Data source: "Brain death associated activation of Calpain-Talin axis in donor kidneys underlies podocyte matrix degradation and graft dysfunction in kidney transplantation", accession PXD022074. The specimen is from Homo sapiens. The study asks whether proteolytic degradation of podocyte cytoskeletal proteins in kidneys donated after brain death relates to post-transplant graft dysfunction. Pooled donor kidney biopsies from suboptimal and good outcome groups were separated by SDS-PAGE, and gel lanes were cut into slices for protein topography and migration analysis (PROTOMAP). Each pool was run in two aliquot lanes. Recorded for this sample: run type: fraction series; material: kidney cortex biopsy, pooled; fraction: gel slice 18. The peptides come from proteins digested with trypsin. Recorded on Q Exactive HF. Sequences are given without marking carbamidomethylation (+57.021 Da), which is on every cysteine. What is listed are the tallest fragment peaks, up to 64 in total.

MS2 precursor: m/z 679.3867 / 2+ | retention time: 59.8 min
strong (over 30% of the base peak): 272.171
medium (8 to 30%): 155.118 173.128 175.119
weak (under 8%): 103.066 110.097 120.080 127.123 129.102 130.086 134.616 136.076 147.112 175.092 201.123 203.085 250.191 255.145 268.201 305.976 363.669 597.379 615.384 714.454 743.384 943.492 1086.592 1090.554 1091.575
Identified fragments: 120.080 -> imm(F); 127.123 -> a1+; 155.118 -> b1+; 173.128 -> TV-CO internal; 175.119 -> y1+; 201.123 -> TV internal; 250.191 -> b2-H2O+; 255.145 -> y2-NH3+; 268.201 -> b2+; 272.171 -> y2+; 597.379 -> b5-H2O+; 615.384 -> b5+; 714.454 -> b6+; 743.384 -> y6+; 943.492 -> y8+; 1086.592 -> b9+; 1090.554 -> y9+
Matches:
  (+26.02)-KLFTVVAWDPR, probability 0.85
Modifications: an acetaldehyde adduct on the N-terminus | Theoretical neutral mass: 1356.7554 Da | Bonds covered: 7 of 10 | Organism: Homo sapiens | Neutral mass: 1356.759 Da | Order not shown by the fragments: T4-V5, A7-D9